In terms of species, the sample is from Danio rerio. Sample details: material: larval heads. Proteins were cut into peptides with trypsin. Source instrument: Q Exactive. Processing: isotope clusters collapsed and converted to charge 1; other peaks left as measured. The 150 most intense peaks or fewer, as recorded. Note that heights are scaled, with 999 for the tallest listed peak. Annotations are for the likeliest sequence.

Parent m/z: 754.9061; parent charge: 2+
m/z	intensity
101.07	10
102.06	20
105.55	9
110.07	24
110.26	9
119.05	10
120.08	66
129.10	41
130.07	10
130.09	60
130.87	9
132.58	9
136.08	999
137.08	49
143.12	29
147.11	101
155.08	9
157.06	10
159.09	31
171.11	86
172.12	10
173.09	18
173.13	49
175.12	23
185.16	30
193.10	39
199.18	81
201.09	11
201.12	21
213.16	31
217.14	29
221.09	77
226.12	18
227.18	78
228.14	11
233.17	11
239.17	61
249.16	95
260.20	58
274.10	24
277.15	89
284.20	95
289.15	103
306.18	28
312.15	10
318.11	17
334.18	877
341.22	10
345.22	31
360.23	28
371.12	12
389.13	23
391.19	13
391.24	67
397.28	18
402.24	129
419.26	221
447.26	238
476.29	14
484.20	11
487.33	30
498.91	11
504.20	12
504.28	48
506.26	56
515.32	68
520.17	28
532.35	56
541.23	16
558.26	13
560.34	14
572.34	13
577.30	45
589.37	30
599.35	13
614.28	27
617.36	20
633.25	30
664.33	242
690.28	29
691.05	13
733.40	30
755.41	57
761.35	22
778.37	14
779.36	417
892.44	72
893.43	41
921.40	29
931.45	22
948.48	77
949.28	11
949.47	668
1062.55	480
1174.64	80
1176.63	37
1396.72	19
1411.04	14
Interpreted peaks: 129.10: y1-H2O, 130.09: y1-NH3, 136.08: immonium Y, 137.08: immonium Y M+1, 143.12: a2, 147.11: y1, 171.11: b2, 172.12: b2 M+1, 193.10: internal GY-CO, 199.18: internal LL-CO, 221.09: internal GY, 227.18: internal LL, 249.16: internal YL-CO, 260.20: y2, 274.10: internal N[Deamidated]SA, 277.15: internal YL, 284.20: internal LLG, 306.18: a3, 318.11: internal ADM, 334.18: b3, 389.13: internal N[Deamidated]SAD, 391.24: y3, 397.28: internal LLGL, 419.26: a4, 447.26: b4, 506.26: y4, 532.35: a5, 560.34: b5, 577.30: y5, 589.37: a6, 599.35: b6-H2O, 617.36: b6, 664.33: y6, 761.35: y7-H2O, 779.36: y7, 892.44: y8, 931.45: y9-H2O, 949.47: y9, 1062.55: y10
Rank 1: IGYLLGLN[Deamidated]SADMLK
ID confidence: firm
Mods: deamidation on N8
Backbone bonds with an ion: 12 of 13
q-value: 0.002
Measured neutral mass: 1507.798 Da
Residues the ladder does not order: I1-G2